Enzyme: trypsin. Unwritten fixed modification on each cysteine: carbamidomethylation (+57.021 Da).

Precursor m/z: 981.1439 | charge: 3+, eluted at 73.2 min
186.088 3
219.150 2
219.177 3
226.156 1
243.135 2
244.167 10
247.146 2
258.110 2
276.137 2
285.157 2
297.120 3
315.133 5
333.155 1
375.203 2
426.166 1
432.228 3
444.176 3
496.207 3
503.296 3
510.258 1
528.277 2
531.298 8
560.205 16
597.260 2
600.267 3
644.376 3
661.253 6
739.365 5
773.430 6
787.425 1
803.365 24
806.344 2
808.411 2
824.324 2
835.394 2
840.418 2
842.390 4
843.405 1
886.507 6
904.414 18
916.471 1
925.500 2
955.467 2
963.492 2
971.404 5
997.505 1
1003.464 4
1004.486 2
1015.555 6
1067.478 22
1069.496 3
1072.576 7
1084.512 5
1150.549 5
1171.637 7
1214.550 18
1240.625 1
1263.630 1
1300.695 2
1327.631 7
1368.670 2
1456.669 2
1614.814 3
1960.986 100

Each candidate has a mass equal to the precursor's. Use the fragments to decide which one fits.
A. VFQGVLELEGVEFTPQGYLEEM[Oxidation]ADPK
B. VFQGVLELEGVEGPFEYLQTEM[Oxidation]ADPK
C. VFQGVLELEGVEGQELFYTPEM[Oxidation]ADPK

Answer: C
The b and y ion matches total 12 for A, 12 for B and 19 for C.

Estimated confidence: confident
Matched peaks: internal QG = 186.088; a2 = 219.150; y2-H2O = 226.156; internal LE = 243.135; y2 = 244.167; b2 = 247.146; internal QE = 258.110; internal FQ = 276.137; internal QGV = 285.157; internal EGQ-H2O = 297.120; internal EGQ = 315.133; b3 = 375.203; b4 = 432.228; internal EGQE = 444.176; b5 = 531.298; internal PEM[Oxidation]AD = 560.205; b6 = 644.376; y7-CH4SO = 739.365; b7 = 773.430; y7 = 803.365; y8-CH4SO = 840.418; b8 = 886.507; y8 = 904.414; b9 = 1015.555; y9 = 1067.478; b10 = 1072.576; y10-CH4SO = 1150.549; b11 = 1171.637; y10 = 1214.550; y11-CH4SO = 1263.630; b12 = 1300.695; y11 = 1327.631; y12 = 1456.669; b15 = 1614.814